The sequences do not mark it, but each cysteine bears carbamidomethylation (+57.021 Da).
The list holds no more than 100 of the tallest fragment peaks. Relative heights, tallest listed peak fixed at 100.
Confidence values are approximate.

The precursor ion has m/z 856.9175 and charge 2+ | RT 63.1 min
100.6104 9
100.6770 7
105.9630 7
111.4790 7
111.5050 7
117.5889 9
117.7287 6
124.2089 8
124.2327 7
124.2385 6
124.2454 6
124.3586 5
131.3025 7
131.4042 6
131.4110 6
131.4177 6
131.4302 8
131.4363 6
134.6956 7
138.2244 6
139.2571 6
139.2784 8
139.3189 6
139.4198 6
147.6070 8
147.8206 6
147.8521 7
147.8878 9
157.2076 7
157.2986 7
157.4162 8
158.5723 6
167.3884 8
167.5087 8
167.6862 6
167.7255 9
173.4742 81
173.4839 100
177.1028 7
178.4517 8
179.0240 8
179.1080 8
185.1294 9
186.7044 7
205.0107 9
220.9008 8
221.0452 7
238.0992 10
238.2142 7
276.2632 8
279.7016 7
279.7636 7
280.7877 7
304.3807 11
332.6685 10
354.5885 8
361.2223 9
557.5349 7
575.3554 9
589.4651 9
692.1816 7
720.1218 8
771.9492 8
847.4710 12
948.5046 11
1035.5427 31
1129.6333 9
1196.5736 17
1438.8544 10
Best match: ALGFECSTSGQTLSVR
Reliability: 90%
Modified residues: only the fixed ones
Molecular formula: C71H117N21O26S
Calculated monoisotopic mass: 1711.8199 Da
Neutral mass: 1711.820 Da
Order not fixed by the main ion series: A1-L2, G3-C6, S9-Q11, T12-L13, S14-R16
Marked peaks: b2 = 185.13, y3 = 361.22, y5 = 575.36, y8 = 847.47, y9 = 948.50, y10 = 1035.54

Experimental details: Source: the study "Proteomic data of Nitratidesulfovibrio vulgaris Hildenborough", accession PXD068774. The sample was sourced from Nitratidesulfovibrio vulgaris str. Hildenborough. Conditions of this sample: strain: Hildenborough DSM 644; material: whole cell pellet; treatment: no sulfamethoxazole; dose: 0 µM; medium: hydrogen, acetate, sulfate; time: day 31, late stationary phase; extract: tryptic digest of crude extract. Cleavage enzyme: trypsin. Recorded with HCD fragmentation (instrument: Orbitrap Fusion).